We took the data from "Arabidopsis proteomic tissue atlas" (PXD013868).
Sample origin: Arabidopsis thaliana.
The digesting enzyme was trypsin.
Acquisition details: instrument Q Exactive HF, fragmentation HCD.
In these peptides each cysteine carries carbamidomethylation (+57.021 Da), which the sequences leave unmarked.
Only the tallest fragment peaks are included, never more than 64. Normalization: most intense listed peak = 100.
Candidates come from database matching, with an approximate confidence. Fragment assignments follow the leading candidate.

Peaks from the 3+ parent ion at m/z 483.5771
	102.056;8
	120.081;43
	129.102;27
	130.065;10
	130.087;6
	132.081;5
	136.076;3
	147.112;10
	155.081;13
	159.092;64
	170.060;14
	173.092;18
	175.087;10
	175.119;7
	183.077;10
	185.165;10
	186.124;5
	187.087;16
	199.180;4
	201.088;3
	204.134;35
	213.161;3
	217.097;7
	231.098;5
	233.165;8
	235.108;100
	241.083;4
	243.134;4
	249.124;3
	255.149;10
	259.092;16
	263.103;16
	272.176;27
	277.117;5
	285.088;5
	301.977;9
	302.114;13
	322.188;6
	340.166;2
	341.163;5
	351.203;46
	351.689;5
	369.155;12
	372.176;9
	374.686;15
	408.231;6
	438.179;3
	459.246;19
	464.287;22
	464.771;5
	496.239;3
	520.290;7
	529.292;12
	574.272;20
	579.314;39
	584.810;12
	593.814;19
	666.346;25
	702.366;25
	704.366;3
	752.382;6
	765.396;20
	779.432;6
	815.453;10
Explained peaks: 175.12 = y1 +R | 322.19 = y2 +F | 459.25 = y3 +H | 574.27 = y4 +D | 702.37 = y5 +K | 351.69 = y5++ | 815.45 = y6 +I | 408.23 = y6++ | 464.77 = y7++ +L | 529.29 = y8++ +E | 593.81 = y9++ +E | 263.10 = b2 +DF | 520.29 = y8-H2O++ | 584.81 = y9-H2O++ | 235.11 = a2 | 372.18 = int EEL | 102.06 = imm. E | 120.08 = imm. F
Ranked matches:
1. DFEELIKDHFR	99%
Calculated monoisotopic mass: 1447.7096 Da
Mass error: -0.1 ppm
Cleavages seen: 9 of 10
Another precursor seems to contribute: EAWDIFGK/2 at m/z 483.24, with 147.11 = y1 | 201.09 = b2 | 204.13 = y2 | 351.20 = y3 | 464.29 = y4 | 579.31 = y5 | 765.40 = y6